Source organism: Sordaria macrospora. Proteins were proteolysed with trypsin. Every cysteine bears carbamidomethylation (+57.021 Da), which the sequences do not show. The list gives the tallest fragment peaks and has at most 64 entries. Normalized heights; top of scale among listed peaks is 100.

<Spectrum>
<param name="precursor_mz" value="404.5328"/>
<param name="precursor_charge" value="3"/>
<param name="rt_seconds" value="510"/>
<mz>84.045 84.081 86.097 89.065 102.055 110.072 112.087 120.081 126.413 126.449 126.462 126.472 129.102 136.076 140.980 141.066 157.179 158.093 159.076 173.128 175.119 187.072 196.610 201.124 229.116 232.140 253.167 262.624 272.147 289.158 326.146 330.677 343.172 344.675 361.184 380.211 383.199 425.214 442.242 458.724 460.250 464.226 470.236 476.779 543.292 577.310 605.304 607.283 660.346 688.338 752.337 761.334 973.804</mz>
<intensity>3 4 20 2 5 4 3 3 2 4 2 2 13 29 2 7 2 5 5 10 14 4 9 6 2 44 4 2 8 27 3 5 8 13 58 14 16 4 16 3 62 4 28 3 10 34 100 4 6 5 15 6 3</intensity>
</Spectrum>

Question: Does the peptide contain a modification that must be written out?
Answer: Yes. Modification entry: oxidation on M6.

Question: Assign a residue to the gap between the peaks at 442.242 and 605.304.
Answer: A difference of 163.062 is observed; it matches tyrosine (Y), residue mass 163.063.

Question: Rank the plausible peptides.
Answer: IRDGYM(+15.99)VEGR, very strong, 99%

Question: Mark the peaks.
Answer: y1 (175.119) | y2 (232.140) | y3 (361.184) | y4 (460.250) | y5 (607.283) | b4 (442.242) | b5 (605.304) | b6 (752.337) | y1-NH3 (158.093) | y3-H2O (343.172) | y5-CH4SO (543.292) | b2-NH3 (253.167) | b4-NH3 (425.214) | b6-CH4SO (688.338) | a5 (577.310) | precursor-CH4SO+++ (383.199) | internal EG-CO (159.076) | internal EG (187.072) | imm(E-H2O) (84.045) | imm(L/I) (86.097) | imm(E) (102.055) | imm(R-NH3) (112.087) | imm(Y) (136.076)

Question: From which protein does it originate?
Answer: Mitochondrial division protein 1 (SMACR_04795, A0A8S9A4C5), residues 634 to 643.

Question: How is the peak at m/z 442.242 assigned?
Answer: The signal at m/z 442.242 is annotated b4: the first 4 residues (IRDG), charge 1+.

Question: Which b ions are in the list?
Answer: b4, b5 and b6.

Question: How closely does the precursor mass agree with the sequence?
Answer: A theoretical m/z of 404.5328 puts the error at +0.1 ppm.